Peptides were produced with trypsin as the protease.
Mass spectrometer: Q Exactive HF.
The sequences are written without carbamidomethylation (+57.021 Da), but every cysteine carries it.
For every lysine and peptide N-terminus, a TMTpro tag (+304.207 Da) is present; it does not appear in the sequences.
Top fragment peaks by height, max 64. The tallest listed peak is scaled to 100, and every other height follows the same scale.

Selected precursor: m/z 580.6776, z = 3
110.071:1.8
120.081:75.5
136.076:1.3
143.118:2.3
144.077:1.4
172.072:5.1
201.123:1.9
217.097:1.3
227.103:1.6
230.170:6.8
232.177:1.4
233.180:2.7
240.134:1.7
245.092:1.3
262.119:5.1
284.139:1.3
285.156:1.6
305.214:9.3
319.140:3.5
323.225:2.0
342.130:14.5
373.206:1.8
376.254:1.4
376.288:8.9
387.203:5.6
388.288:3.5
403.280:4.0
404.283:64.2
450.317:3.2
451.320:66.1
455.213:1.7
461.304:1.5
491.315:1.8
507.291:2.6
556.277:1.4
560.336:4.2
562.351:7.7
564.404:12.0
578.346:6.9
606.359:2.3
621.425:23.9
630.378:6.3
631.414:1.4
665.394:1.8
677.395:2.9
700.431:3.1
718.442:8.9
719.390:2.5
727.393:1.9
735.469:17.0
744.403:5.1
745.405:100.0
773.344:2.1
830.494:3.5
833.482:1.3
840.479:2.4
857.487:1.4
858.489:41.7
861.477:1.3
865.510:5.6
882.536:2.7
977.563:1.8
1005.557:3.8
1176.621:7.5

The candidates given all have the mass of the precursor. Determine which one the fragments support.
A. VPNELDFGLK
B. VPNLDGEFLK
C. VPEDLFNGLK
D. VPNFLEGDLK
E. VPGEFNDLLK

C - VPEDLFNGLK.

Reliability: firm, 99%
Annotation: 745.405 = b4+; 120.081 = imm F; 451.320 = y1+; 404.283 = b1+; 858.489 = b5+; 621.425 = y3+; 735.469 = y4+; 342.130 = internal PED; 564.404 = y2+; 305.214 = tag ion; 376.288 = a1+; 718.442 = y4-NH3+; 1176.621 = b8+; 630.378 = b3+; 865.510 = y5-NH3+; 172.072 = internal NG; 262.119 = internal FN; 1005.557 = b6+; 830.494 = a5+; 319.140 = internal FNG; 882.536 = y5+; 840.479 = b5-H2O+; 727.393 = b4-H2O+; 977.563 = a6+; 455.213 = internal PEDL; 285.156 = internal NGL; 227.103 = internal PE; 144.077 = internal NG-CO